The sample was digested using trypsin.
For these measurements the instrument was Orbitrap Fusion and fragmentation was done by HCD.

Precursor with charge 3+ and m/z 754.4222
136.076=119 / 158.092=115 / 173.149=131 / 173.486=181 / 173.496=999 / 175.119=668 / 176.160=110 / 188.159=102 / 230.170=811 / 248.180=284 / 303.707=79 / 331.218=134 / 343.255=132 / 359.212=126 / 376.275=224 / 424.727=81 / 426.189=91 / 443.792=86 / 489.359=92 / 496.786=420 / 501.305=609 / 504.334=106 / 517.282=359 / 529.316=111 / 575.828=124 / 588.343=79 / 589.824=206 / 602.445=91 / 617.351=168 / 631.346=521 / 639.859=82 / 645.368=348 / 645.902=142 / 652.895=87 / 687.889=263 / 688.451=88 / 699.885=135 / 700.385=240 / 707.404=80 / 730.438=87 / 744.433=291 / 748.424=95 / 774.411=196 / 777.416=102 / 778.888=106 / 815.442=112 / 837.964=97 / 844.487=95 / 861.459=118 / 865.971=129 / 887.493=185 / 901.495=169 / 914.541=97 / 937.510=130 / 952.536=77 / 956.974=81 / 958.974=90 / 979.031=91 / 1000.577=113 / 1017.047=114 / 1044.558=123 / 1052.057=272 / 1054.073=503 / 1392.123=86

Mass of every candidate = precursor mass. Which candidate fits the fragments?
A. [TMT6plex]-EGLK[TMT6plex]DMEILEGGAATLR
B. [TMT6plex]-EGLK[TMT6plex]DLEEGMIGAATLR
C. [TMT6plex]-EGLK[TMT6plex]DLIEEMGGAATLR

Answer: A
Matches among the b and y ions: 15 for A, 8 for B and 9 for C.

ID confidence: very strong
Fragment ions:
230.170 tag ion
175.119 y1
501.305 b5^2+
631.346 b7^2+
645.368 y7
744.433 b9^2+
687.889 b8^2+
774.411 y8
887.493 y9
901.495 b13^2+
331.218 a1
865.971 b12^2+
359.212 b1
158.092 y1-17
1000.577 y10
529.316 b3
748.424 p-18^3+
443.792 b4^2+
588.343 y6